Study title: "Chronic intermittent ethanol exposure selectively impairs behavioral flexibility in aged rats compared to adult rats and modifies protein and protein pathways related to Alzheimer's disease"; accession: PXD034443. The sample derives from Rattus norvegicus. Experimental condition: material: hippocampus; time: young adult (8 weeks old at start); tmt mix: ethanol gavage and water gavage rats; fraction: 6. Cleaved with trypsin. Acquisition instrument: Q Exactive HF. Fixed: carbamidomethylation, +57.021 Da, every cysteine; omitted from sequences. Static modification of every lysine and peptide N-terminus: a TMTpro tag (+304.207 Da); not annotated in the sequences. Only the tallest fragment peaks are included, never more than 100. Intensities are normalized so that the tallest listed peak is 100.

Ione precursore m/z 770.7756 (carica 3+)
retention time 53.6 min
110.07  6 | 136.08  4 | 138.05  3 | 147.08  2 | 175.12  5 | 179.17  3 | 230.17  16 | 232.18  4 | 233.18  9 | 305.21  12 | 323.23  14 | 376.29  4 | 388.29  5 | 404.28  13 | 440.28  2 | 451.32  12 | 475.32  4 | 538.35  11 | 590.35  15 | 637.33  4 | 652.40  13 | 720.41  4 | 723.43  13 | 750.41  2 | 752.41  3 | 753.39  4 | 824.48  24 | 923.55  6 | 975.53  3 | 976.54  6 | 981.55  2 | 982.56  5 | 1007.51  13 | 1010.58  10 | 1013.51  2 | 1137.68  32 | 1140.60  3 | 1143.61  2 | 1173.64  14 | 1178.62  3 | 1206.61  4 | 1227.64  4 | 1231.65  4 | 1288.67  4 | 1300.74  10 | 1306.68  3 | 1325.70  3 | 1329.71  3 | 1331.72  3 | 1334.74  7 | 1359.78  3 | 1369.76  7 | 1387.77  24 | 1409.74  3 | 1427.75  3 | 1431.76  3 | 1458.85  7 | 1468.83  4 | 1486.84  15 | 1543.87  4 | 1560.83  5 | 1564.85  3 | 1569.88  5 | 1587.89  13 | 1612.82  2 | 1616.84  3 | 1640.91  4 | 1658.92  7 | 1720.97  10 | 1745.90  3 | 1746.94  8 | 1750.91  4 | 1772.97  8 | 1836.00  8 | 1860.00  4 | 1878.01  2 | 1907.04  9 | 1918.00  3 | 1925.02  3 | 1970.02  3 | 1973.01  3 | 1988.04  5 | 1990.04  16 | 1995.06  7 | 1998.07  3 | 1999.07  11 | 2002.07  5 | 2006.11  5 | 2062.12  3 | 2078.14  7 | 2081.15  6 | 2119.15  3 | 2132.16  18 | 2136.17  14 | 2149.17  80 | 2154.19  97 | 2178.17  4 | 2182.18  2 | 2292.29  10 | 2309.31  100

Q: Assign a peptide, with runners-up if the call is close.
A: VADKDYSVTANSK
Est. probability: 99%

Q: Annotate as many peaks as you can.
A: y1 = 451.32, y2 = 538.35, y3 = 652.40, y4 = 723.43, y5 = 824.48, y6 = 923.55, y7 = 1010.58, y8 = 1173.64, y9 = 1288.67, y10 = 1720.97, y11 = 1836.00, y12 = 1907.04, b1 = 404.28, b2 = 475.32, b3 = 590.35, b5 = 1137.68, b6 = 1300.74, b7 = 1387.77, b8 = 1486.84, b9 = 1587.89, b10 = 1658.92, b11 = 1772.97, b12 = 1860.00, b7-H2O = 1369.76, b8-H2O = 1468.83, b9-H2O = 1569.88, b10-H2O = 1640.91, a1 = 376.29, a7 = 1359.78, a8 = 1458.85, imm. Y = 136.08, cleaved tag = 305.21

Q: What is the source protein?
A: L-lactate dehydrogenase B chain (Ldhb, P42123), residues 79 to 91.

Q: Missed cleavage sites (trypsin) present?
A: Missed cleavages: 1; C-terminal to K4.